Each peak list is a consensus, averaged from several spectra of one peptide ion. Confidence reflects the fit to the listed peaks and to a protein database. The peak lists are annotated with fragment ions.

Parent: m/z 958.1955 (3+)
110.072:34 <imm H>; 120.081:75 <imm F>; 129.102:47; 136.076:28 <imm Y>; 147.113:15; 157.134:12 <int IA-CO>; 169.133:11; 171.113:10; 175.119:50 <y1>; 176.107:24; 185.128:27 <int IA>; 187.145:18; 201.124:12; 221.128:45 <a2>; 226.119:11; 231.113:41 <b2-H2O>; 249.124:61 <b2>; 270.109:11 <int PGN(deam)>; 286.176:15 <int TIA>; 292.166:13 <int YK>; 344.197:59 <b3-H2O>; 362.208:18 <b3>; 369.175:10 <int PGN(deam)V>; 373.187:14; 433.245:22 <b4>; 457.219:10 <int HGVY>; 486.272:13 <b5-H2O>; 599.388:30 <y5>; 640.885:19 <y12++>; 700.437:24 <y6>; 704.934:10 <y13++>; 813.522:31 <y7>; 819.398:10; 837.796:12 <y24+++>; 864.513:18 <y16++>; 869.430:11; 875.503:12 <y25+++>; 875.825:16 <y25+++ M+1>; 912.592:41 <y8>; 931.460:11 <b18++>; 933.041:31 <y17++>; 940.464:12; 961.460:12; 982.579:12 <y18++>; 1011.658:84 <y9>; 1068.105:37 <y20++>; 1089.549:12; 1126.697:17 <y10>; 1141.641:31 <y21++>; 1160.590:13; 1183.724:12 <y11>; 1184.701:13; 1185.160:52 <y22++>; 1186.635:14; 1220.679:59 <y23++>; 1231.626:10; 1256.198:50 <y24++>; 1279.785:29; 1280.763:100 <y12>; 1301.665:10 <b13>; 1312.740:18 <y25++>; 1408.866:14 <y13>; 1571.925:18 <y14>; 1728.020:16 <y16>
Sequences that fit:
- FTIAASFGNVHGVYKPGN(deam)VVLTPTILR (firm)
Modifications: deamidation on N18
Formula: C134H210N34O36
Calculated mass: 2871.5647 Da
Explained intensity: 82%
Backbone bonds with an ion: 20 of 26
Protein's organism: Escherichia coli
Order not shown by the fragments: F1-T2, G8-N9, G12-V13, P23-L26

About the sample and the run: Sample origin: Escherichia coli. Fragmentation was carried out by HCD.